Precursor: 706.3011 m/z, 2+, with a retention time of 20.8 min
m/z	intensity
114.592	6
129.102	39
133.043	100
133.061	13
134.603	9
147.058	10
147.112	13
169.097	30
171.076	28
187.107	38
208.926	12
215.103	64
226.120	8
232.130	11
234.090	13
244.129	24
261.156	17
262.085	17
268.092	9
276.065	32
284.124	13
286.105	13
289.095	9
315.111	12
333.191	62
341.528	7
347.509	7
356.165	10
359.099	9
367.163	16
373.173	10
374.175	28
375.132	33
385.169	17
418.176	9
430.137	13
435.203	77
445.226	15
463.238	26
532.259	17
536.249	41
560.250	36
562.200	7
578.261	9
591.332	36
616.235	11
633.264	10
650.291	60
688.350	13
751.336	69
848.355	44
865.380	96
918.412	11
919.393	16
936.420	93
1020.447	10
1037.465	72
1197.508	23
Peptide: VDC(cam)TANTNTC(pam)NK
Estimated probability: 0.90
Formula: C53H90N18O23S2; Theoretical neutral mass: 1410.5868 Da; Error: +0.6 ppm; Matched intensity: 67%; Species: Homo sapiens; Neutral mass: 1410.588 Da; Residues whose order the peaks leave open: V1-D2
Annotated peaks: y1-H2O at 129.10, immonium C(cam) at 133.04, y1 at 147.11, a2 at 187.11, b2 at 215.10, int. C(cam)T-CO at 234.09, y2-NH3 at 244.13, y2 at 261.16, int. C(cam)T at 262.09, int. DC(cam) at 276.07, int. C(pam)N at 289.10, y6-H2O^2+ at 367.16, b3 at 375.13, y3-NH3 at 418.18, y3 at 435.20, y4 at 536.25, y5-NH3 at 633.26, y5 at 650.29, y6 at 751.34, y7-NH3 at 848.36, y7 at 865.38, y8-H2O at 918.41, y8-NH3 at 919.39, y8 at 936.42, y9-NH3 at 1020.45, y9 at 1037.47, y10 at 1197.51

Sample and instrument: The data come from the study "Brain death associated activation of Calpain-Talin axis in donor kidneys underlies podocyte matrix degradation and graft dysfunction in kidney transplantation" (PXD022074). Taxon: Homo sapiens. The sample: run type: fraction series; material: kidney cortex biopsy, pooled; fraction: gel slice 12. The proteins were cleaved with trypsin. Acquisition was done on Q Exactive HF.